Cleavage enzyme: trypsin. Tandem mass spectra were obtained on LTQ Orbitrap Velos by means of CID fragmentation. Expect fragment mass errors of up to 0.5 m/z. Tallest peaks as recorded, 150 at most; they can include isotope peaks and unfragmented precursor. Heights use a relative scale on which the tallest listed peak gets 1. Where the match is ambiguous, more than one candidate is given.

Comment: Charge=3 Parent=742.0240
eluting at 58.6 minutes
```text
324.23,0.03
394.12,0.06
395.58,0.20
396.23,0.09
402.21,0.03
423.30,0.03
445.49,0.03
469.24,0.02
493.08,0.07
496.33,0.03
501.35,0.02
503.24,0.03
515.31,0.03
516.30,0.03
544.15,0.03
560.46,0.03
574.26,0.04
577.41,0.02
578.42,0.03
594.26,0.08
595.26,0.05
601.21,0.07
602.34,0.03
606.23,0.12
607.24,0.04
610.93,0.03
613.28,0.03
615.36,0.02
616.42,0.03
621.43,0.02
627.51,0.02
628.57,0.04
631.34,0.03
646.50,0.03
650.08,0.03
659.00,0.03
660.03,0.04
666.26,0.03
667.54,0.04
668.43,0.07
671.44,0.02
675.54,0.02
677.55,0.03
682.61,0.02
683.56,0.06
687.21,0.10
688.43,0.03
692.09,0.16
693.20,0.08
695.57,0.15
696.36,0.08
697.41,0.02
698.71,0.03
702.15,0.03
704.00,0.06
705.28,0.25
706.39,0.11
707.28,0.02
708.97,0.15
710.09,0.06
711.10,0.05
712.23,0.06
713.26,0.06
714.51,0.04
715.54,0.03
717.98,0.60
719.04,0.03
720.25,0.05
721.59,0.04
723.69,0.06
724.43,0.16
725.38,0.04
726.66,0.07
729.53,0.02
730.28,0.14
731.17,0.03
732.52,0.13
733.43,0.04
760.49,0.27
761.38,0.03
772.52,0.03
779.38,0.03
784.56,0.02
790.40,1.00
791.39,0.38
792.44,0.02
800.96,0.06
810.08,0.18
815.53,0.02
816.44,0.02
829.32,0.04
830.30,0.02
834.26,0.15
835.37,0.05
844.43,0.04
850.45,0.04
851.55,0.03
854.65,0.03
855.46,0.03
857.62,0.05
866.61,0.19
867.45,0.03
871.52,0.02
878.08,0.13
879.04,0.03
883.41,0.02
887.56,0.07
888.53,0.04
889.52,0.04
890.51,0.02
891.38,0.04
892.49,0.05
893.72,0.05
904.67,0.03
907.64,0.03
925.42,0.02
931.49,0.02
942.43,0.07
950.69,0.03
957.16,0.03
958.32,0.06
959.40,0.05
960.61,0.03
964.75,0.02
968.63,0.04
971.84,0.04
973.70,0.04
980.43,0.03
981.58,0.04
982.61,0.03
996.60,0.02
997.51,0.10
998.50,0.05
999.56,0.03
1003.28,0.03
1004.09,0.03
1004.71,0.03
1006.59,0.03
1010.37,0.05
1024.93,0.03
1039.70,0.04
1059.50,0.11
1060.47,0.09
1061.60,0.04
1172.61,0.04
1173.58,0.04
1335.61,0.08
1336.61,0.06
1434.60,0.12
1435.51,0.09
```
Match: DYDVLVEGNTDNVPVSTTSAK
Probability correct: 99%
Competing matches: -
PTMs: none
Formula: C94H150N24O38
Calculated monoisotopic mass: 2223.0543 Da
Mass error: -1.8 ppm
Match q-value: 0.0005
Precursor neutral mass: 2223.050 Da
Residues whose order the peaks leave open: D1-D3, N9-N12, P14-V15, S16-K21
Interpreted peaks: 594.26 -> y6, 790.40 -> y8, 395.58 -> y8++, 889.52 -> y9, 695.57 -> y14++, 760.49 -> y15++, 810.08 -> y16++, 866.61 -> y17++, 394.12 -> b3, 606.23 -> b5, 705.28 -> b6, 834.26 -> b7, 891.38 -> b8, 1335.61 -> b12, 1434.60 -> b13, 717.98 -> b13++, 708.97 -> b13-H2O++, 607.24 -> b5 13C, 706.39 -> b6 13C, 791.39 -> y8 13C, 835.37 -> b7 13C, 890.51 -> y9 13C, 1336.61 -> b12 13C, 1435.51 -> b13 13C